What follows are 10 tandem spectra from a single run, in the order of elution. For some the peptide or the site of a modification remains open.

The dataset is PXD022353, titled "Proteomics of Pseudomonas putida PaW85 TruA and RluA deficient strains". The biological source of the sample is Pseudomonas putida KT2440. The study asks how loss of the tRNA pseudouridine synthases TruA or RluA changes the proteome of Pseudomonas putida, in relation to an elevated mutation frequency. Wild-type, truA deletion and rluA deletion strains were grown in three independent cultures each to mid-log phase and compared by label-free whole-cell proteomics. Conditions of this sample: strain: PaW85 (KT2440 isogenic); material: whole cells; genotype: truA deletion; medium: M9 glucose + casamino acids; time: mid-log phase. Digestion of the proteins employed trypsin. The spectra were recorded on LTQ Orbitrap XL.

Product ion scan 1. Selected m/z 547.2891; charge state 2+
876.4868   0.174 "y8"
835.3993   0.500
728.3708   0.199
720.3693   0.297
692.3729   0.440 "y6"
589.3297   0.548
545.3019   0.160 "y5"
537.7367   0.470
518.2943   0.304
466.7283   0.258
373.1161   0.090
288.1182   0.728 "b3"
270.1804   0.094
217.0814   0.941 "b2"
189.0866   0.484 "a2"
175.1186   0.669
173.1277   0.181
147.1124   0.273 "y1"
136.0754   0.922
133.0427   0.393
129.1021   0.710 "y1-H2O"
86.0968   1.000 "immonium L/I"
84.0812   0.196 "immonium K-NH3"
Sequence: SEALFAQAQK with an M+1 precursor
Probability: 99%
PTMs: none; Chemical formula: C48H77N13O16; Theoretical neutral mass: 1091.5611 Da; Explained intensity: 51%; Cleavages seen: 5 of 9; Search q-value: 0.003

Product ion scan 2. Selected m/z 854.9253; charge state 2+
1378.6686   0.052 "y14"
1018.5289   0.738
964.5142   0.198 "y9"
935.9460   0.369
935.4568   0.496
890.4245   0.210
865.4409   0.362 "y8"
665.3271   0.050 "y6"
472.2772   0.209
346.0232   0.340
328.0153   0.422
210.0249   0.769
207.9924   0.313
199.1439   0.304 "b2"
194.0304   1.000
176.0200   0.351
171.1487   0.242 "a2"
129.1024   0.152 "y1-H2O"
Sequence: VVMGGDGQVSLGNTVM(ox)K with an M+1 precursor
Probability: 90%
PTMs: oxidation on M16; Chemical formula: C70H122N20O25S2; Theoretical neutral mass: 1706.8331 Da; Explained intensity: 21%; Cleavages seen: 5 of 16; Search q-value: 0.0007

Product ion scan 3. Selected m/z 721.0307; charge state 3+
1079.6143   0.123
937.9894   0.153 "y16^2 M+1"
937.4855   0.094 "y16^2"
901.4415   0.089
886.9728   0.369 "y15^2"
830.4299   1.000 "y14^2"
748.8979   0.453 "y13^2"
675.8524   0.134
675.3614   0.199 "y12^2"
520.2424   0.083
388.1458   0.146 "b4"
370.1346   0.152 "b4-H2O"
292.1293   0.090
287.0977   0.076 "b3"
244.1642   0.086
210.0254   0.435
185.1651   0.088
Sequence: DGNTLYFTSDRGGKPQIYK with an M+1 precursor
Probability: 90%
PTMs: none; Chemical formula: C96H146N26O31; Theoretical neutral mass: 2159.0647 Da; Explained intensity: 70%; Cleavages seen: 5 of 18; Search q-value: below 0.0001

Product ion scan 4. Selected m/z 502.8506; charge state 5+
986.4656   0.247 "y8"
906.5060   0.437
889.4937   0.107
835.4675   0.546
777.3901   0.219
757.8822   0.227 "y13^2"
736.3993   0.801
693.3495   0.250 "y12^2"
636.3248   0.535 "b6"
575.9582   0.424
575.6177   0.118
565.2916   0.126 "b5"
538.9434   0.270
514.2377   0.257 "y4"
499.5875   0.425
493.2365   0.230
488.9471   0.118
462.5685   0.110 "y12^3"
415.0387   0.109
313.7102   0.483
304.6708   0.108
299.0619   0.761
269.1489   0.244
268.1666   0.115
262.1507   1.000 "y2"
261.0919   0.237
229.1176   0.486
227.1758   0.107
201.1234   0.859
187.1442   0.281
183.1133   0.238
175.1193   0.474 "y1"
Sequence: AGHWLAMEVEASKIELTEHDSR with an M+1 precursor
Probability: 90%
PTMs: none; Chemical formula: C108H169N31O36S; Theoretical neutral mass: 2508.2067 Da; Explained intensity: 29%; Cleavages seen: 8 of 21; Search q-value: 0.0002

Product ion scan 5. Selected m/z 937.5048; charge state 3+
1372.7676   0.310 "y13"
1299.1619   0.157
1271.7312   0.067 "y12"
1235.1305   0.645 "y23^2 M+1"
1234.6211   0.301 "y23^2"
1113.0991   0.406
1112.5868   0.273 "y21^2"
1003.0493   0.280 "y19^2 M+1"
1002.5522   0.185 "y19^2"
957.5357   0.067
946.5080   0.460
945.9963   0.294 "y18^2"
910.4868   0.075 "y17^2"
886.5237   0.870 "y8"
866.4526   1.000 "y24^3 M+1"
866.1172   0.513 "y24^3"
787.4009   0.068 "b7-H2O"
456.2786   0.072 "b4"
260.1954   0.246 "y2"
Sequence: VLKDEGYIAGYQVTGEAKPSLSIELK with an M+2 precursor
Probability: 50%
Other contenders: VLKDEGYIAGYQVTADAKPSLSIELK with an M+2 precursor (prob. 40%)

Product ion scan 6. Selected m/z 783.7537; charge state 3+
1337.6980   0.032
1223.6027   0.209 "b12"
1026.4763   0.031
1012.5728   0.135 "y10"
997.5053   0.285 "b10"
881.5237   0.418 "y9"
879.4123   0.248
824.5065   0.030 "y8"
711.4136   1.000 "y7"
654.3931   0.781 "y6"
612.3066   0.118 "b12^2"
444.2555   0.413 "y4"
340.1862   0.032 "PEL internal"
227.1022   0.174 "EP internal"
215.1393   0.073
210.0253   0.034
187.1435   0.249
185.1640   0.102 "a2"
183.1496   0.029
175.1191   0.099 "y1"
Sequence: LVGYAHAGVEPELMGLGPIPATR with an M+1 precursor
Probability: 90%
PTMs: none; Chemical formula: C106H170N28O30S; Theoretical neutral mass: 2347.2358 Da; Explained intensity: 85%; Cleavages seen: 9 of 22; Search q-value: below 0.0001

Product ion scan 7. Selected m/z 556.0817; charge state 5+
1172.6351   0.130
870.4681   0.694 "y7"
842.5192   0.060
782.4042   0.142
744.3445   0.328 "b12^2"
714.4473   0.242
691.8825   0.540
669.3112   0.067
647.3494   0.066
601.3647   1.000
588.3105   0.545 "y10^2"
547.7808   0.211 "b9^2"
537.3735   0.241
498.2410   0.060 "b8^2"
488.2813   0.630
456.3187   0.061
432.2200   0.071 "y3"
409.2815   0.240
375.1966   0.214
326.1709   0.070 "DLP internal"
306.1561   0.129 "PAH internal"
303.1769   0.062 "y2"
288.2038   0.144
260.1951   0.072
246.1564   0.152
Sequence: NFQFAHHLVMFDLPAHPDLLEQR with an M+1 precursor
Probability: 90%
PTMs: none; Chemical formula: C128H187N35O33S; Theoretical neutral mass: 2774.3751 Da; Explained intensity: 35%; Cleavages seen: 7 of 22; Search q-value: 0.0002

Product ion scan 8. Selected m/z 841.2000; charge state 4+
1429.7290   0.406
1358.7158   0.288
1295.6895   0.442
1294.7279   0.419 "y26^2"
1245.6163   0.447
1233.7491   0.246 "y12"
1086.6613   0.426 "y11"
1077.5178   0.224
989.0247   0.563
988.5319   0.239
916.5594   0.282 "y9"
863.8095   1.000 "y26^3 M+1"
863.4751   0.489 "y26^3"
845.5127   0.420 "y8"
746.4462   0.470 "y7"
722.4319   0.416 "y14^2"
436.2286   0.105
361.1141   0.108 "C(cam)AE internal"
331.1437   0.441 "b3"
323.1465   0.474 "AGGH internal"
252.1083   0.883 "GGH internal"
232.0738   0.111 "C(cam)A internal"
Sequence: AVC(cam)AEAGIPLAGGHSIDAPEPIFGLAVTGVVSKR with an M+2 precursor
Probability: 60%
Other contenders: anything else (prob. 40%)

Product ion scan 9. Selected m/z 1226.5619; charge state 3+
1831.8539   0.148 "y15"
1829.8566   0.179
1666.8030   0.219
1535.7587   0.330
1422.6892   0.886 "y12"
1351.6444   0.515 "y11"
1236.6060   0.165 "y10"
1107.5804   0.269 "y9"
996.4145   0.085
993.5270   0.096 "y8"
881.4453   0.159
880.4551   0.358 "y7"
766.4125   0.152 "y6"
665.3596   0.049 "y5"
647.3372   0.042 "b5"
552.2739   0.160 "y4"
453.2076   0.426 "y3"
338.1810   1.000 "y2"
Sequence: EKFIENGGPNGGDGGDGGSVYM(ox)VADENLNTLVDYR with an M+2 precursor
Probability: 65%
Other contenders: EKFIENGGPN(deam)GGDGGDGGSVYM(ox)VADENLNTLVDYR with an M+1 precursor (prob. 10%); EKFIEN(deam)GGPNGGDGGDGGSVYM(ox)VADENLNTLVDYR with an M+1 precursor (prob. 10%)

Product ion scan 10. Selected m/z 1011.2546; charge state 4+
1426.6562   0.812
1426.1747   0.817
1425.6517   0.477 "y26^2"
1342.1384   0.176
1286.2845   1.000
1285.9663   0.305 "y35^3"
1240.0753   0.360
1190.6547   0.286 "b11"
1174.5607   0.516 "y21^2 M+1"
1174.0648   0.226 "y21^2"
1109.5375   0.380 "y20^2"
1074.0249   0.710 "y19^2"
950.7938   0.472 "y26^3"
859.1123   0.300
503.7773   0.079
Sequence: AIPPRPGTWTLPAGFMEAGETTEQAALREVWEESGVR with an M+2 precursor
Probability: 60%
Other contenders: anything else (prob. 40%)